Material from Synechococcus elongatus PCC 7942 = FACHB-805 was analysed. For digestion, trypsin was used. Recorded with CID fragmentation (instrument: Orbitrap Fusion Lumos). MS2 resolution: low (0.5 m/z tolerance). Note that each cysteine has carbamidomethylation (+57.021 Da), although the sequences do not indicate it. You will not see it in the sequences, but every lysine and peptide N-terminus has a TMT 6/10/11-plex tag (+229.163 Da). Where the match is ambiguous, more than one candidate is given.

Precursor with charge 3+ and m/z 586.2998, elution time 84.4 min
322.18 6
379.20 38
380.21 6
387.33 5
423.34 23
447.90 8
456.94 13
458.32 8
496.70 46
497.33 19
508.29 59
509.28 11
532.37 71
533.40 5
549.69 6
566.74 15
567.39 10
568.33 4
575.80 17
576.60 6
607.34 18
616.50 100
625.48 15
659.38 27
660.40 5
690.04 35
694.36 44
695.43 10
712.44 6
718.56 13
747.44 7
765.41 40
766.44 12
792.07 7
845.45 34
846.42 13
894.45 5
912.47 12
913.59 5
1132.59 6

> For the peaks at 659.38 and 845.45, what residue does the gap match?
Gap: 186.07 | Match: tryptophan (W) | Residue mass: 186.08

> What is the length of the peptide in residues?
Residue count: 13.

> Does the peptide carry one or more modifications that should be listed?
None.

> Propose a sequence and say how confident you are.
ATEQWFASVEGFR
Conf.: confident

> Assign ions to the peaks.
322.18 (y(2)) | 379.20 (y(3)) | 508.29 (y(4)) | 607.34 (y(5)) | 694.36 (y(6)) | 765.41 (y(7)) | 912.47 (y(8)) | 456.94 (y(8) 2+) | 549.69 (y(9) 2+) | 659.38 (b(4)) | 845.45 (b(5)) | 423.34 (b(5) 2+) | 496.70 (b(6) 2+) | 532.37 (b(7) 2+) | 575.80 (b(8) 2+) | 625.48 (b(9) 2+) | 690.04 (b(10) 2+) | 718.56 (b(11) 2+) | 792.07 (b(12) 2+) | 747.44 (y(7)-H2O) | 894.45 (y(8)-H2O) | 447.90 (y(8)-H2O 2+) | 1132.59 (b(8)-H2O) | 566.74 (b(8)-H2O 2+) | 616.50 (b(9)-H2O 2+) | 380.21 (y(3) M+1) | 509.28 (y(4) M+1) | 660.40 (b(4) M+1) | 695.43 (y(6) M+1) | 766.44 (y(7) M+1) | 846.42 (b(5) M+1) | 913.59 (y(8) M+1)

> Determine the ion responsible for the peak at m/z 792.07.
m/z 792.07 corresponds to b(12) 2+, i.e. the first 12 residues (ATEQWFASVEGF), charge 2+.

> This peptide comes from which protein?
Isoleucine--tRNA ligase (ileS, Q5N1G1, Synechococcus sp.), residues 420 to 432.

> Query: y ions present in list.
y2, y3, y4, y5, y6, y7, y8 and y9.